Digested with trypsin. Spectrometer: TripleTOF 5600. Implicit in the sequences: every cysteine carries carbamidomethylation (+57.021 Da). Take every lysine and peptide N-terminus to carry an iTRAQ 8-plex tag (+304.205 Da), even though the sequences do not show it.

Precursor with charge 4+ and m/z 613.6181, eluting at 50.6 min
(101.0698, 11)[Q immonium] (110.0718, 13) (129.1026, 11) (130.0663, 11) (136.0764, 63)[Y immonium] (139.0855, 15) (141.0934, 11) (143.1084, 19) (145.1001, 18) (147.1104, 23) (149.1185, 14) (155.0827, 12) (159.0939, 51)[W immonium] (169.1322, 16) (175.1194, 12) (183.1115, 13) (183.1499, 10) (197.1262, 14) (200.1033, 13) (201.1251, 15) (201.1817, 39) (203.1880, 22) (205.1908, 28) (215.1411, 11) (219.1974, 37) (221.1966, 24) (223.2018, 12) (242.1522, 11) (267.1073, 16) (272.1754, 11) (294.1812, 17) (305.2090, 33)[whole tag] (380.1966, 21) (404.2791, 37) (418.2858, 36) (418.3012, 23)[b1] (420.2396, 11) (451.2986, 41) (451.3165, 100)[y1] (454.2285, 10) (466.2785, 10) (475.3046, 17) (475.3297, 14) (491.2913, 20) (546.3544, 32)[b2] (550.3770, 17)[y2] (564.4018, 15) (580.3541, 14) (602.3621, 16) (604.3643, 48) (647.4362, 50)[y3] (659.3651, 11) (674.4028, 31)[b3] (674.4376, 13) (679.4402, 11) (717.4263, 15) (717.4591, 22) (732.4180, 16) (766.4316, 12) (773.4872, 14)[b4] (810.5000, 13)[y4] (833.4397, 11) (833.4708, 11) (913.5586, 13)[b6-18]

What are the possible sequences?
LQQVGTVAQLWIYPVK - confident, 99%

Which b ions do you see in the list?
b1, b2, b3 and b4.

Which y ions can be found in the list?
y1, y2, y3 and y4.

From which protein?
MOSC domain-containing protein (MTARC2, A0ABI7W3A5), residues 56 to 71.